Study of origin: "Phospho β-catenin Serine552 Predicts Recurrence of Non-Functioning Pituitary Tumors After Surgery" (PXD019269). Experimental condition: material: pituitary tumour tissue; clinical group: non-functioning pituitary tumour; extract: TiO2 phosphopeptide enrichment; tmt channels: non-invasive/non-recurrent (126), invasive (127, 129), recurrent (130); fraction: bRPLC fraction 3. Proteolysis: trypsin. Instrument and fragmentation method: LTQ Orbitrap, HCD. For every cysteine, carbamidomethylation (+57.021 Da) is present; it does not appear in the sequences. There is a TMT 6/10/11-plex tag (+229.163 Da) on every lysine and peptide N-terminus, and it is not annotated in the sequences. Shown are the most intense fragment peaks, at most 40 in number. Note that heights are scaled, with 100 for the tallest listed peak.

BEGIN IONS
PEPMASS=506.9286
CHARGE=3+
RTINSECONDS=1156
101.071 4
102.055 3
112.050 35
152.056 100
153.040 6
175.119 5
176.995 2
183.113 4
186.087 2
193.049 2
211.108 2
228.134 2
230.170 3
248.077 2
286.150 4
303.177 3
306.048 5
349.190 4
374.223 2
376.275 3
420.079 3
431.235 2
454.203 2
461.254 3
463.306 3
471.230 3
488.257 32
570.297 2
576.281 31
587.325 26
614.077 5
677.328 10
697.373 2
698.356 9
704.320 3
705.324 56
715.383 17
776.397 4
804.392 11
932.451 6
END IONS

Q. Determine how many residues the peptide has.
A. Length: 12 residues.

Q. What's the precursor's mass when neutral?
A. 1517.764 Da, from (m/z − 1.00728) × 3.

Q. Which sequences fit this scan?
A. SGSDEVQVGQQR (99%)

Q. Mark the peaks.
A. 175.119 -> y1, 303.177 -> y2, 431.235 -> y3, 488.257 -> y4, 587.325 -> y5, 715.383 -> y6, 374.223 -> b2, 461.254 -> b3, 576.281 -> b4, 705.324 -> b5, 804.392 -> b6, 932.451 -> b7, 286.150 -> y2-NH3, 471.230 -> y4-NH3, 570.297 -> y5-NH3, 698.356 -> y6-NH3, 677.328 -> a5, 776.397 -> a6, 186.087 -> int GQ, 228.134 -> int VQ, 101.071 -> Q immonium, 102.055 -> E immonium, 230.170 -> cleaved tag

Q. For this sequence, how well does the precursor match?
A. Since the calculated m/z is 506.9285, the error works out to +0.2 ppm.